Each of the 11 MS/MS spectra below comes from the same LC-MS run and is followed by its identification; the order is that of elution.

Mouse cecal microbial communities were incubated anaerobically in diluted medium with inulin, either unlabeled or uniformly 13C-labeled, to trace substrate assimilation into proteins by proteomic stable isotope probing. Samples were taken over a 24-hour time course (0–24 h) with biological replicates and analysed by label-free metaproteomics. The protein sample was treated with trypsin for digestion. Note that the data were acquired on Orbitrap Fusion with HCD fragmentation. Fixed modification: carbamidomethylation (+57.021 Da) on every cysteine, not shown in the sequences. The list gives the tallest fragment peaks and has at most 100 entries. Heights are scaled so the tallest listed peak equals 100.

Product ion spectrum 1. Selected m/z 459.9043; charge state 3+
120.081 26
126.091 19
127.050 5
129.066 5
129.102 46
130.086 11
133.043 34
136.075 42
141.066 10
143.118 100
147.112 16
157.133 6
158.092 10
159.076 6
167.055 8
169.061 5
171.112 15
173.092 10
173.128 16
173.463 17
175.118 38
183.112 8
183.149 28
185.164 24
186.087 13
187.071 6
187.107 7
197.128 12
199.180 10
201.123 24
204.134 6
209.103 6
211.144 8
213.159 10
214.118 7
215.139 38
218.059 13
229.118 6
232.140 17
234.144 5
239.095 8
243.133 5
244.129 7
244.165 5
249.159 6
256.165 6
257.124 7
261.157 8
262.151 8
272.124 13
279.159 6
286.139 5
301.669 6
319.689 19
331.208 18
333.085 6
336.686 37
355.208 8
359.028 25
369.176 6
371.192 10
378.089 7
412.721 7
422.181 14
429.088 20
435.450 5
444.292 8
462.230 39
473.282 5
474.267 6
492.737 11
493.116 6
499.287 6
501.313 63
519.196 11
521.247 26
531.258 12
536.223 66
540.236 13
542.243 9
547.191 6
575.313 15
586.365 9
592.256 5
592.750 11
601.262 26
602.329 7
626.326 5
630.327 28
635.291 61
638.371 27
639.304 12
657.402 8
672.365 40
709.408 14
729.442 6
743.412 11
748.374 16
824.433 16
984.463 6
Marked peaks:
m/z 175.118: y1 +R
m/z 262.151: y2 +S
m/z 422.181: y3 +C
m/z 536.223: y4 +N
m/z 635.291: y5 +V
m/z 748.374: y6 +I
m/z 531.258: b5
m/z 630.327: b6 +V
m/z 743.412: b7 +I
m/z 158.092: y1-NH3
m/z 519.196: y4-NH3
m/z 257.124: b5-H2O²⁺
m/z 602.329: a6
m/z 133.043: imm. C(cam)
Best hit: MKDGVVIVNCSR 99%
Molecular formula: C56H100N18O18S2
Monoisotopic mass: 1376.6904 Da

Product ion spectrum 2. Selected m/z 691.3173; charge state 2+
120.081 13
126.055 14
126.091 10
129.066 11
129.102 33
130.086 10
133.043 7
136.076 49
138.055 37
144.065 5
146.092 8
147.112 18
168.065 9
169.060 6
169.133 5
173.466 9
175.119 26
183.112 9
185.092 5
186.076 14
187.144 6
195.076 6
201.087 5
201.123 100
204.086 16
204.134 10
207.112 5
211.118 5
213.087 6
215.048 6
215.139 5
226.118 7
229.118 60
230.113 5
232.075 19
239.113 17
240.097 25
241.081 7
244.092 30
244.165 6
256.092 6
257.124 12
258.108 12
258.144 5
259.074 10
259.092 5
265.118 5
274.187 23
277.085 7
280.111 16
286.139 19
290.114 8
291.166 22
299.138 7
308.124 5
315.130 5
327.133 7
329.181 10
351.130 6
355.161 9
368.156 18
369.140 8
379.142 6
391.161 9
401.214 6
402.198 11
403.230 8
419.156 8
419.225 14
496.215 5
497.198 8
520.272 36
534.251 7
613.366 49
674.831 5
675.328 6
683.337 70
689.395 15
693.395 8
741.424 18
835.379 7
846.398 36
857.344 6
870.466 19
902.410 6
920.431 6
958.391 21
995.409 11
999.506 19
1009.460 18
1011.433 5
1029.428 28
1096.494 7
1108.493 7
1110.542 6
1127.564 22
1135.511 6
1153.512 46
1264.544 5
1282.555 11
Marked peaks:
m/z 147.112: y1 +K
m/z 204.134: y2 +G
m/z 291.166: y3 +S
m/z 419.225: y4 +Q
m/z 520.272: y5 +T
m/z 683.337: y6 +Y
m/z 846.398: y7 +Y
m/z 1009.460: y8 +Y
m/z 1096.494: y9 +S
m/z 1153.512: y10 +G
m/z 1282.555: y11 +E
m/z 229.118: b2 +VE
m/z 286.139: b3 +G
m/z 129.102: y1-H2O
m/z 130.086: y1-NH3
m/z 401.214: y4-H2O
m/z 402.198: y4-NH3
m/z 1135.511: y10-H2O
m/z 1264.544: y11-H2O
m/z 355.161: b4-H2O
m/z 201.123: a2
m/z 258.144: a3
m/z 290.114: int. GSY-H2O
m/z 308.124: int. GSY
m/z 136.076: imm. Y
Best hit: VEGSYYYTQSGK 99%
Molecular formula: C62H88N14O22
Monoisotopic mass: 1380.6198 Da

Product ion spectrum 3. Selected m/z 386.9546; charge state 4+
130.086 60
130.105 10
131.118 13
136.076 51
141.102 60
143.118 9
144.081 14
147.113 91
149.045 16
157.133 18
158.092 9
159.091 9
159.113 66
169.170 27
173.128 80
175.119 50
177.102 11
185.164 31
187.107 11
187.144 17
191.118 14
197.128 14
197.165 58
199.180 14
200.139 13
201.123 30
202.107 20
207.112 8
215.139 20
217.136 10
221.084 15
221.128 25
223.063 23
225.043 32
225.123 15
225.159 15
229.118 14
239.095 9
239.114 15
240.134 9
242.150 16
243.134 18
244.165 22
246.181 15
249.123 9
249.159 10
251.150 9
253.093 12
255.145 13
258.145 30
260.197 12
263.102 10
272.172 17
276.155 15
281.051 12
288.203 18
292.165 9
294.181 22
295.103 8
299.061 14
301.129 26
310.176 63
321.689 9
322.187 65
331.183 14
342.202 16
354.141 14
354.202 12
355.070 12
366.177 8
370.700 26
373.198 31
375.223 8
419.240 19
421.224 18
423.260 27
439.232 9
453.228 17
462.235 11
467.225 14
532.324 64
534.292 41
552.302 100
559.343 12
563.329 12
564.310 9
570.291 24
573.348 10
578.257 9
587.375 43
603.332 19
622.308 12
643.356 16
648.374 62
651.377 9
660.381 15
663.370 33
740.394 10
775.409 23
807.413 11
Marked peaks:
m/z 147.113: y1 +K
m/z 276.155: y2 +E
m/z 375.223: y3 +V
m/z 603.332: y5 +DL
m/z 740.394: y6 +H
m/z 370.700: y6²⁺
m/z 421.224: y7²⁺ +T
m/z 200.139: b2 +AK
m/z 462.235: b4 +FD
m/z 130.086: y1-NH3
m/z 258.145: y2-H2O
Best hit: AKFDELTHDLVEK 90%
Molecular formula: C69H109N17O23
Monoisotopic mass: 1543.7882 Da

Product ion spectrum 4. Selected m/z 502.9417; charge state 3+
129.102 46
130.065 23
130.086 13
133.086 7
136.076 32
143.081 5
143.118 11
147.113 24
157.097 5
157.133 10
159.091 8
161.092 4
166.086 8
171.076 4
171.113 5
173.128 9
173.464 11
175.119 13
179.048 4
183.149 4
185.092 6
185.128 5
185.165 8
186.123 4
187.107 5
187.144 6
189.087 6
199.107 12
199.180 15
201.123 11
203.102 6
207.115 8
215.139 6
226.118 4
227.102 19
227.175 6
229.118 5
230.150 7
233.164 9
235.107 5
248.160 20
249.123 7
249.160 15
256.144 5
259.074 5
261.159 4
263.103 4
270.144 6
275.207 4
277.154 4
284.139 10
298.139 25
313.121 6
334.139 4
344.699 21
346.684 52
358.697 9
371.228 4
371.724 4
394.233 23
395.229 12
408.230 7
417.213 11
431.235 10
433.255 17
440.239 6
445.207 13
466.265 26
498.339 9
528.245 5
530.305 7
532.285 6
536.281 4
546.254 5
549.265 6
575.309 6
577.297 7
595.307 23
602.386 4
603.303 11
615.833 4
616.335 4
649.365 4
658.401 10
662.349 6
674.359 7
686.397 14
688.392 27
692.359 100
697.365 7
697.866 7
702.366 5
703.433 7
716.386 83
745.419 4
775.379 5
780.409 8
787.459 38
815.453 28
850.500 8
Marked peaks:
m/z 147.113: y1 +K
m/z 248.160: y2 +T
m/z 395.229: y3 +F
m/z 466.265: y4 +A
m/z 595.307: y5 +E
m/z 692.359: y6 +P
m/z 346.684: y6²⁺
m/z 615.833: y10²⁺
m/z 697.365: y11²⁺ +Y
m/z 277.154: b2 +LY
m/z 433.255: b3 +R
m/z 530.305: b4 +P
m/z 716.386: b5 +W
m/z 358.697: b5²⁺
m/z 815.453: b6 +V
m/z 408.230: b6²⁺
m/z 129.102: y1-H2O
m/z 130.086: y1-NH3
m/z 230.150: y2-H2O
m/z 577.297: y5-H2O
m/z 249.160: a2
m/z 688.392: a5
m/z 787.459: a6
m/z 199.107: int. PE-CO
m/z 227.102: int. PE
m/z 249.123: int. FT
m/z 256.144: int. PW-CO
m/z 284.139: int. PW
m/z 298.139: int. PEA
m/z 440.239: int. RPW
m/z 445.207: int. PEAF
m/z 546.254: int. PEAFT
m/z 603.303: int. YRPW
m/z 136.076: imm. Y
m/z 159.091: imm. W
m/z 616.335: y10²⁺ isotope
m/z 697.866: y11²⁺ isotope
Best hit: LYRPWVPEAFTK 99%
Molecular formula: C74H107N17O17
Monoisotopic mass: 1505.8031 Da

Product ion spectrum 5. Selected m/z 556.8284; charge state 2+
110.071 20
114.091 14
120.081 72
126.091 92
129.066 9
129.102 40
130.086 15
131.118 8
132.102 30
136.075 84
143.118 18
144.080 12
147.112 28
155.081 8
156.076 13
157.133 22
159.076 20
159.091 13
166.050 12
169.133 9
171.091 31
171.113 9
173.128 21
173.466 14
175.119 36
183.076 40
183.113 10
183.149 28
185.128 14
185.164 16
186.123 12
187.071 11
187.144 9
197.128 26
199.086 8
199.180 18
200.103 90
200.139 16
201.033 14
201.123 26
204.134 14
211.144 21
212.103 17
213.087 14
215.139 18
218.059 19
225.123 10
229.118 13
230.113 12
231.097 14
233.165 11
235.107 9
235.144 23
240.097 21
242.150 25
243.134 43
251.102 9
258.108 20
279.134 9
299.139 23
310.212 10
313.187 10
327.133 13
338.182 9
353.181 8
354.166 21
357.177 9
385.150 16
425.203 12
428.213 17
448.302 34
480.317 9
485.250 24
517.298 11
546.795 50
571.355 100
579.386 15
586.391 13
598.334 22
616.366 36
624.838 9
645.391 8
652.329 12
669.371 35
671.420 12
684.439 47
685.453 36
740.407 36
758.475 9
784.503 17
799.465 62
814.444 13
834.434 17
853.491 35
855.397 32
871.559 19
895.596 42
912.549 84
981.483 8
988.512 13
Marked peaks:
m/z 147.112: y1 +K
m/z 204.134: y2 +G
m/z 586.391: y6
m/z 685.453: y7 +V
m/z 895.596: y9 +PL
m/z 448.302: y9²⁺
m/z 218.059: b2 +GC
m/z 129.102: y1-H2O
m/z 130.086: y1-NH3
m/z 186.123: y2-H2O
Best hit: GCPLVAVVIGK 85%
Molecular formula: C50H89N13O13S
Monoisotopic mass: 1111.6424 Da
Another precursor seems to contribute: AQLDIPSIVR/2 at m/z 556.33, with y1 175.119, b2 200.103, b3 313.187, b4 428.213, y5 571.355, y6 684.439, y7 799.465, y8 912.549

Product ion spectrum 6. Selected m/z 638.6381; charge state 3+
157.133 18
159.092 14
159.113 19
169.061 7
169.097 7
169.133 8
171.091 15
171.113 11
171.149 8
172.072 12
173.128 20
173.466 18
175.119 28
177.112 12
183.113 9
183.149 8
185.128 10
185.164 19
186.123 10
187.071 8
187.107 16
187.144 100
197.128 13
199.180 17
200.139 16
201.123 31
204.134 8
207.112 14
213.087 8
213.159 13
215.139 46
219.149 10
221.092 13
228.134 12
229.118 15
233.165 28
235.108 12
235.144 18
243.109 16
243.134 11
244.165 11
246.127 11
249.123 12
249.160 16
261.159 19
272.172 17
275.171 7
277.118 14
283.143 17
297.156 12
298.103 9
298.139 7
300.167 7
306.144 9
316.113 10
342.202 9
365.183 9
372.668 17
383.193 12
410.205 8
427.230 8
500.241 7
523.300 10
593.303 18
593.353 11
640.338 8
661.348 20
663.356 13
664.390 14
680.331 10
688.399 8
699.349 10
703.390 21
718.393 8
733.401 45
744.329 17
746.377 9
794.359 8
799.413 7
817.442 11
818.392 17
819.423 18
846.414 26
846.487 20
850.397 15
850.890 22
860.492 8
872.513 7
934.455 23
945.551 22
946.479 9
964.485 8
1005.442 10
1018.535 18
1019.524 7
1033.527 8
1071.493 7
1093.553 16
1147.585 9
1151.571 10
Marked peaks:
m/z 175.119: y1 +R
m/z 500.241: y4 +MGH
m/z 744.329: y6 +PM(+15.99)
m/z 372.668: y6²⁺
m/z 1005.442: y8 +FN
m/z 850.397: y14²⁺
m/z 215.139: b2 +TL
m/z 680.331: y6-CH4SO
m/z 818.392: y14-CH4SO²⁺
m/z 197.128: b2-H2O
m/z 187.144: a2
Best hit: TLIDSLHEFNPM(+15.99)MGHR 85% or TLIDSLHEFNPMM(+15.99)GHR 5%
Molecular formula: C82H128N24O25S2
Monoisotopic mass: 1912.8924 Da

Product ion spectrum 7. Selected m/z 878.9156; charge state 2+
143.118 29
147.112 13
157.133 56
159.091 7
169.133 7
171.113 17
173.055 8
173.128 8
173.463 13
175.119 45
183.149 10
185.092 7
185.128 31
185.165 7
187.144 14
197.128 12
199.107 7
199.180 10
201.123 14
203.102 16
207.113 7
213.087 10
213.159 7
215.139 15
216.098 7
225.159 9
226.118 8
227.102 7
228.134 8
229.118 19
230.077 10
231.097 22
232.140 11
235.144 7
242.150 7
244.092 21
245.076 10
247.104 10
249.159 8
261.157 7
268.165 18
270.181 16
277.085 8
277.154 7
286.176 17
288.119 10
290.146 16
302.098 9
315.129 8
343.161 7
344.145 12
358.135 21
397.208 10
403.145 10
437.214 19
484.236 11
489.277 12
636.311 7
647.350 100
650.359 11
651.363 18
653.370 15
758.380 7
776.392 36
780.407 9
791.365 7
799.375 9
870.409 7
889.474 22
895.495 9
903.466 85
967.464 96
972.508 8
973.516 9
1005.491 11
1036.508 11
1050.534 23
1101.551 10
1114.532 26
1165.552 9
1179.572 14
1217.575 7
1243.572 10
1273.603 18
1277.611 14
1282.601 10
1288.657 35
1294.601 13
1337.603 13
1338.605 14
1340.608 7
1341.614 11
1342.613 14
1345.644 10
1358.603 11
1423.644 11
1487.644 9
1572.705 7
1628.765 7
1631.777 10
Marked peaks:
m/z 175.119: y1 +R
m/z 232.140: y2 +G
m/z 489.277: y5 +GSI
m/z 636.311: y6 +M(+15.99)
m/z 799.375: y7 +Y
m/z 870.409: y8 +A
m/z 967.464: y9 +P
m/z 484.236: y9²⁺
m/z 1114.532: y10 +F
m/z 1243.572: y11 +E
m/z 1358.603: y12 +D
m/z 1487.644: y13 +E
m/z 171.113: b2 +GI
m/z 270.181: b3 +V
m/z 903.466: y9-CH4SO
m/z 1050.534: y10-CH4SO
m/z 1179.572: y11-CH4SO
m/z 1294.601: y12-CH4SO
m/z 1423.644: y13-CH4SO
m/z 143.118: a2
m/z 344.145: int. VED
Best hit: GIVEDEFPAYM(+15.99)GSIGR 99%
Molecular formula: C77H117N19O26S
Monoisotopic mass: 1755.8138 Da

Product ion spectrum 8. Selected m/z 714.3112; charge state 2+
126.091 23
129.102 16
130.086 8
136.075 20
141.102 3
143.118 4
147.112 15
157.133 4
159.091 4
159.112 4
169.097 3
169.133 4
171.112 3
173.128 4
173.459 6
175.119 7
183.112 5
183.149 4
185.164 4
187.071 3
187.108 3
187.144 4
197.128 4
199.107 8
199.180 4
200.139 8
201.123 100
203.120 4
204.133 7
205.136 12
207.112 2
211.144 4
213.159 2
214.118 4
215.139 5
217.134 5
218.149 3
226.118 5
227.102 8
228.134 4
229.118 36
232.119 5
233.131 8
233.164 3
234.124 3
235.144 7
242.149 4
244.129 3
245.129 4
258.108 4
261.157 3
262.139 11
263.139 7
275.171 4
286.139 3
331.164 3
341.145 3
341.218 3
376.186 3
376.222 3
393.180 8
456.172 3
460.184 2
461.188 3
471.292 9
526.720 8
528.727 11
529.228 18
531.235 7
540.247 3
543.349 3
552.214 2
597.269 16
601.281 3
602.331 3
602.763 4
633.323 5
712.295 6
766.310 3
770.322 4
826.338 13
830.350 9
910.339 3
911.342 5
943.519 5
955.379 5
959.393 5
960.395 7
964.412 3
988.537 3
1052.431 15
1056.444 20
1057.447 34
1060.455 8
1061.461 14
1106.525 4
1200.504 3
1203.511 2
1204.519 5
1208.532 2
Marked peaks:
m/z 147.112: y1 +K
m/z 262.139: y2 +D
m/z 393.180: y3 +M
m/z 540.247: y4 +F
m/z 597.269: y5 +G
m/z 712.295: y6 +D
m/z 826.338: y7 +N
m/z 955.379: y8 +E
m/z 1052.431: y9 +P
m/z 526.720: y9²⁺
m/z 229.118: b2 +DI
m/z 376.186: b3 +F
m/z 129.102: y1-H2O
m/z 130.086: y1-NH3
m/z 244.129: y2-H2O
m/z 201.123: a2
m/z 341.145: int. PEN
m/z 456.172: int. PEND
Best hit: DIFPENDGFMDK 99%
Molecular formula: C63H90N14O22S
Monoisotopic mass: 1426.6075 Da

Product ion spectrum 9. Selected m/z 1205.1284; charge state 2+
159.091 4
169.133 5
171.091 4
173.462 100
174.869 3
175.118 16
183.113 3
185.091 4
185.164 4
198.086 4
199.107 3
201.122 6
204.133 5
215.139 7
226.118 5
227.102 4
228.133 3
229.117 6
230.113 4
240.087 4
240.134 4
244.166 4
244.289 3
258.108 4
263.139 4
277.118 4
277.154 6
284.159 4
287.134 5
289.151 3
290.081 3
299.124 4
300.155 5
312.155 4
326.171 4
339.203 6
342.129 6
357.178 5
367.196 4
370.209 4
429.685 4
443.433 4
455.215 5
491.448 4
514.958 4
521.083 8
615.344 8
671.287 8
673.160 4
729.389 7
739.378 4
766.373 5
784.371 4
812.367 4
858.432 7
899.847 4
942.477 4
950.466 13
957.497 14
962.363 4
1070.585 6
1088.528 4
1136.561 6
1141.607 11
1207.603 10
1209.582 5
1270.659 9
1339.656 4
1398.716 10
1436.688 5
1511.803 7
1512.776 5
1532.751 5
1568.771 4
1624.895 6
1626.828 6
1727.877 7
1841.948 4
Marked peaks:
m/z 175.118: y1 +R
m/z 615.344: y5
m/z 729.389: y6 +N
m/z 858.432: y7 +E
m/z 957.497: y8 +V
m/z 1070.585: y9 +I
m/z 1270.659: y11 +EA
m/z 1398.716: y12 +Q
m/z 1511.803: y13 +L
m/z 1626.828: y14 +D
m/z 1727.877: y15 +T
m/z 287.134: y2-NH3
m/z 342.129: int. PDE
m/z 357.178: int. DLQ
m/z 455.215: int. PDEL
m/z 671.287: int. PDELTD
Best hit: VKPDELTDLQEAIVENPTLER 99%
Molecular formula: C104H173N27O38
Monoisotopic mass: 2408.2435 Da

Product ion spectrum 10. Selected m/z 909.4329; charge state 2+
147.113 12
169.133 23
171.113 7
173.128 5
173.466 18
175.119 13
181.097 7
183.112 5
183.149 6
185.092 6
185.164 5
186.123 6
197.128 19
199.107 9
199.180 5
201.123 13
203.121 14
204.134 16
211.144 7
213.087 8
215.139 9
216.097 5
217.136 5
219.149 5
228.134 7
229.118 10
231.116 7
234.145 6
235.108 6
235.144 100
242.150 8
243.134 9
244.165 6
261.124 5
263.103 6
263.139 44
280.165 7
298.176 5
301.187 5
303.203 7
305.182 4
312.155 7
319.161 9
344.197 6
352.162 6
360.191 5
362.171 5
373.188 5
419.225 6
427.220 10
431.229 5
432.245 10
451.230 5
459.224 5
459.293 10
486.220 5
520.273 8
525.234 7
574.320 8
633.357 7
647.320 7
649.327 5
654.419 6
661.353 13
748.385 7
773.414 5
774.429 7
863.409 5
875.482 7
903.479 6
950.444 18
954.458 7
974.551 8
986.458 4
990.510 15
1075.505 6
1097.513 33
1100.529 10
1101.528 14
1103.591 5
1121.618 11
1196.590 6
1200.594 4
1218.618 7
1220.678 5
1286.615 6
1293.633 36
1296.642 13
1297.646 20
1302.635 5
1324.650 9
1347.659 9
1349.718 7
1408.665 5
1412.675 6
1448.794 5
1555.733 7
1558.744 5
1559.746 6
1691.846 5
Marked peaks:
m/z 147.113: y1 +K
m/z 234.145: y2 +S
m/z 305.182: y3 +A
m/z 419.225: y4 +N
m/z 520.273: y5 +T
m/z 633.357: y6 +L
m/z 748.385: y7 +D
m/z 863.409: y8 +D
m/z 950.444: y9 +S
m/z 1097.513: y10 +F
m/z 1196.590: y11 +V
m/z 1293.633: y12 +P
m/z 647.320: y12²⁺
m/z 1408.665: y13 +D
m/z 1555.733: y14 +F
m/z 263.139: b2 +YV
m/z 525.234: b4 +FD
m/z 235.144: a2
m/z 312.155: int. DPV
m/z 344.197: int. PVF
m/z 362.171: int. VFD
m/z 431.229: int. PVFS
m/z 459.224: int. VFDP
Best hit: YVFDPVFSDDLTNASK 99%
Molecular formula: C83H120N18O28
Monoisotopic mass: 1816.8519 Da

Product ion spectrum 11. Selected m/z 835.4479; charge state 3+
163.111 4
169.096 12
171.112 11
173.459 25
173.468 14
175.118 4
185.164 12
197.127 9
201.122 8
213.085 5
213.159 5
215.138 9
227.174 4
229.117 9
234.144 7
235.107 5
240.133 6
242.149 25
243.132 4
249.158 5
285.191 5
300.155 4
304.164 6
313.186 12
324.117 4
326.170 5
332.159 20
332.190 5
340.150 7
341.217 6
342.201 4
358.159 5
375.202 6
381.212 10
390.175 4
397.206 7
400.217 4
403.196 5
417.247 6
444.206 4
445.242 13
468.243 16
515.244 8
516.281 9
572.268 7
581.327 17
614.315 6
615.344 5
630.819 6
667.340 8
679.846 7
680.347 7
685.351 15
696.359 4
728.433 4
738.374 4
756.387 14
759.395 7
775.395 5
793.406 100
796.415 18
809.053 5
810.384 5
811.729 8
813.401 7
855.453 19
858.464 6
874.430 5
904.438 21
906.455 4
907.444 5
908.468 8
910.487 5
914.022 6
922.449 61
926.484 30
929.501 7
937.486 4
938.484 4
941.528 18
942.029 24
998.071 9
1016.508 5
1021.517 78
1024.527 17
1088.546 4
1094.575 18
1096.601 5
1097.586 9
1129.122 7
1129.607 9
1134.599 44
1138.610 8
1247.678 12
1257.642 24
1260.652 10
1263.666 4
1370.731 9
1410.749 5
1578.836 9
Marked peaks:
m/z 234.144: y2 +SK
m/z 381.212: y3 +F
m/z 468.243: y4 +S
m/z 581.327: y5 +L
m/z 696.359: y6 +D
m/z 793.406: y7 +P
m/z 397.206: y7²⁺
m/z 922.449: y8 +E
m/z 1021.517: y9 +V
m/z 1134.599: y10 +L
m/z 1247.678: y11 +L
m/z 1410.749: y12 +Y
m/z 1578.836: y14 +PA
m/z 910.487: y17²⁺ +AVA
m/z 171.112: b2 +GI
m/z 242.149: b3 +A
m/z 313.186: b4 +A
m/z 400.217: b5 +S
m/z 515.244: b6 +D
m/z 572.268: b7 +G
m/z 685.351: b8 +I
m/z 756.387: b9 +A
m/z 855.453: b10 +V
m/z 926.484: b11 +A
m/z 1094.575: b13 +PA
m/z 1257.642: b14 +Y
m/z 1370.731: b15 +L
m/z 775.395: y7-H2O
m/z 904.438: y8-H2O
m/z 615.344: y11-H2O²⁺
m/z 667.340: b8-H2O
m/z 738.374: b9-H2O
m/z 285.191: a4
m/z 169.096: int. AP
m/z 185.164: int. LV-CO
m/z 201.122: int. LS
m/z 213.085: int. PD
m/z 213.159: int. LV
m/z 227.174: int. LL
m/z 229.117: int. VE
m/z 235.107: int. AY
m/z 240.133: int. APA
m/z 326.170: int. VEP
m/z 332.159: int. PAY
m/z 341.217: int. GIAV
m/z 342.201: int. LVE
m/z 403.196: int. APAY
m/z 445.242: int. PAYL
Best hit: GIAASDGIAVAPAYLLVEPDLSFSK 99%
Molecular formula: C115H182N26O36
Monoisotopic mass: 2503.3210 Da